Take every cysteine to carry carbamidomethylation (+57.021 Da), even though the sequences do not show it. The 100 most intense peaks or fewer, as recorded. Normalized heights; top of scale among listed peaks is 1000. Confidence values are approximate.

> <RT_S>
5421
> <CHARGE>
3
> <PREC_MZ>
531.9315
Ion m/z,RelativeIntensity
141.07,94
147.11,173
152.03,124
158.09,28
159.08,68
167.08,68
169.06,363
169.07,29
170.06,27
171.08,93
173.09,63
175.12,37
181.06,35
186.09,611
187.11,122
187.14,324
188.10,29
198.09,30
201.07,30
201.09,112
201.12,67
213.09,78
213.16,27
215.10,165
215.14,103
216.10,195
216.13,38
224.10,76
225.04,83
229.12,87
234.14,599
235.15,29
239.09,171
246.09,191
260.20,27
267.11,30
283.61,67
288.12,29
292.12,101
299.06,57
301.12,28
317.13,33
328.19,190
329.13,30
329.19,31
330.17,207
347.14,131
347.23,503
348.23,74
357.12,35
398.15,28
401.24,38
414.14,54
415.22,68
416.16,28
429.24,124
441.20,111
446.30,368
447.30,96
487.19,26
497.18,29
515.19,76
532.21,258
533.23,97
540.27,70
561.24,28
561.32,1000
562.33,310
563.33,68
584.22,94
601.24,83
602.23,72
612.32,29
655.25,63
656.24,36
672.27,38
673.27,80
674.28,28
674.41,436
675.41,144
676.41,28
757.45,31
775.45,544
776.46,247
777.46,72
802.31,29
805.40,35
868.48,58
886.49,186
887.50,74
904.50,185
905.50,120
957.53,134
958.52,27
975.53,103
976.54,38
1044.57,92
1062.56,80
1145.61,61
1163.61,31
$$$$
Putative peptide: GQMNTSAETIDVLSK
Conf.: confident
Also possible: none
Monoisotopic mass: 1592.7716 Da
Precursor mass error: +0.7 ppm
Share of listed intensity explained: 78%
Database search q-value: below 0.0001
Observed mass: 1592.773 Da
Peak assignments: int(SA-H2O) 141.07, y1 147.11, a2 158.09, int(SA) 159.08, b2-NH3 169.06, b2-NH3 13C 170.06, int(AE-CO) 173.09, b2 186.09, int(DV-CO) 187.11, int(NT-CO) 188.10, int(NT-H2O) 198.09, int(AE) 201.09, int(LS) 201.12, int(VL) 213.16, int(DV) 215.10, y4-NH3++ 215.14, int(NT) 216.10, y2-H2O 216.13, int(ID) 229.12, y2 234.14, y2 13C 235.15, int(MN) 246.09, int(SAE) 288.12, b3 317.13, int(IDV) 328.19, int(MNT-H2O) 329.13, int(IDV) 13C 329.19, int(TID) 330.17, int(MNT) 347.14, y3 347.23, y3 13C 348.23, b4-NH3 414.14, int(AETI) 415.22, int(TIDV) 429.24, y4 446.30, y4 13C 447.30, b5-NH3 515.19, y5 561.32, y5 13C 562.33, y5 13C2 563.33, b6-H2O 601.24, b7-H2O 672.27, b7-NH3 673.27, y6 674.41, y6 13C 675.41, y7-H2O 757.45, y7 775.45, y7 13C 776.46, y7 13C2 777.46, b8-NH3 802.31, y8-H2O 886.49, y8-H2O 13C 887.50, y8 904.50, y8 13C 905.50, y9-H2O 957.53, y9 975.53, y9 13C 976.54, y10-H2O 1044.57, y10 1062.56, y11-H2O 1145.61, y11 1163.61

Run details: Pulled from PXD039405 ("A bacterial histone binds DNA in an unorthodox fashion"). Cleavage enzyme: trypsin. Method used for fragmentation: HCD.